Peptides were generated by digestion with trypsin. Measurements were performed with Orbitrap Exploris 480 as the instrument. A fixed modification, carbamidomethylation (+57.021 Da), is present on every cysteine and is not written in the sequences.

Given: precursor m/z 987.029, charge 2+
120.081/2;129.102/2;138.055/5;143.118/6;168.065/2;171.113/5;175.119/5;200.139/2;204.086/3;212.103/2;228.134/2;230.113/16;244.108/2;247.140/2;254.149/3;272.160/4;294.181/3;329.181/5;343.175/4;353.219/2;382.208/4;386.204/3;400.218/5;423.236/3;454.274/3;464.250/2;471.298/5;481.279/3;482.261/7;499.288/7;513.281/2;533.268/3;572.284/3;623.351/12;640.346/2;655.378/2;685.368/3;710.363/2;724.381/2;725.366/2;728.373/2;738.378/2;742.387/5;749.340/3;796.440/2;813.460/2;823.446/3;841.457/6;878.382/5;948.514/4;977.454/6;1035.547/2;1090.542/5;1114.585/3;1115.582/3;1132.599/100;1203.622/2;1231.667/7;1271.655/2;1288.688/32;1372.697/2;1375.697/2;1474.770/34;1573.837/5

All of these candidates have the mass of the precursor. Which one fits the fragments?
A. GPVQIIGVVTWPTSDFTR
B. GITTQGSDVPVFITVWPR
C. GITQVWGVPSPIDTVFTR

Option C, GITQVWGVPSPIDTVFTR.

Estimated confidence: 99%
Fragment ions: 175.12: y1; 423.24: y3; 623.35: y5; 738.38: y6; 948.51: y8; 1035.55: y9; 1132.60: y10; 1231.67: y11; 1288.69: y12; 1474.77: y13; 1573.84: y14; 171.11: b2; 272.16: b3; 400.22: b4; 499.29: b5; 685.37: b6; 742.39: b7; 841.46: b8; 1114.59: y10-H2O; 1115.58: y10-NH3; 1271.66: y12-NH3; 254.15: b3-H2O; 382.21: b4-H2O; 481.28: b5-H2O; 482.26: b5-NH3; 724.38: b7-H2O; 725.37: b7-NH3; 823.45: b8-H2O; 143.12: a2; 813.46: a8; 200.14: int(QV-CO); 212.10: int(TQ-H2O); 228.13: int(QV); 230.11: int(TQ); 244.11: int(WG); 329.18: int(TQV); 343.18: int(VWG); 120.08: imm(F)
Probable second peptide in the scan: IM[+15.9949]SLAVEHQFVTPLTALLVESEGATER/3 at m/z 986.51, with 533.27: y5; 749.34: y7; 878.38: y8; 977.45: y9; 1090.54: y10; 1203.62: y11; 1372.70: b12; 1375.70: y13